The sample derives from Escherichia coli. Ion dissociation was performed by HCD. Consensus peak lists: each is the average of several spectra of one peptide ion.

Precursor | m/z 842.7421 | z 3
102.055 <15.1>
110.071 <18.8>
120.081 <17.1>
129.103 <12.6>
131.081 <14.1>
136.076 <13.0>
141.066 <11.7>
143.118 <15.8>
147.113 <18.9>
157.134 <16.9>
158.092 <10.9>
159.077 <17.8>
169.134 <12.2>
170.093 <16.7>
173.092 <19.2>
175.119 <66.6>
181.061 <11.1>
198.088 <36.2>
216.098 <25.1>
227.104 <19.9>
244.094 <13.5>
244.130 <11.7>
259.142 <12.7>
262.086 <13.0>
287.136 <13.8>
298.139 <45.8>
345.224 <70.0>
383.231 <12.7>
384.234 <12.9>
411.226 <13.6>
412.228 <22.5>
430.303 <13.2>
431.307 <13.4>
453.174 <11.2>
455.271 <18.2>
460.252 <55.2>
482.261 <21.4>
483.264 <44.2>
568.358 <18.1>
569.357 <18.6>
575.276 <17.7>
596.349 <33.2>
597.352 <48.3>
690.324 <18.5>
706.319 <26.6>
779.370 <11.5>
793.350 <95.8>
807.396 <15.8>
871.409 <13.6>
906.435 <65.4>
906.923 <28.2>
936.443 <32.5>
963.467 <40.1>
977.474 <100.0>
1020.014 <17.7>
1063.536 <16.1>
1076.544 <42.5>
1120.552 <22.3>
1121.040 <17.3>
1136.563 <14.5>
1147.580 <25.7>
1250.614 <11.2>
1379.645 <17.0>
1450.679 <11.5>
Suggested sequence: ASGANSILAELSNEAVALSMDDAVR + a sodium ion in place of a proton (+21.982 Da) (site open) (99%)
From protein: 3-hydroxy-5-phosphonooxypentane-2,4-dione thiolase (lsrF, P76143)
Residues: 108-132
Peak identities:
102.055,immonium E
131.081,a2
141.066,b2-H2O
158.092,y1-NH3
159.077,b2
175.119,y1
198.088,b3-H2O
216.098,b3
244.094,int NE
259.142,a4
287.136,b4
345.224,y3
460.252,y4
575.276,y5
706.319,y6
793.350,y7
871.409,y16^2+
906.435,y8
906.923,y17^2+
936.443,b10
963.467,y18^2+
977.474,y9
1020.014,y19^2+
1063.536,y20^2+
1076.544,y10
1120.552,y21^2+
1121.040,y21^2+ 13C
1136.563,b12
1147.580,y11
1250.614,b13
1379.645,b14
1450.679,b15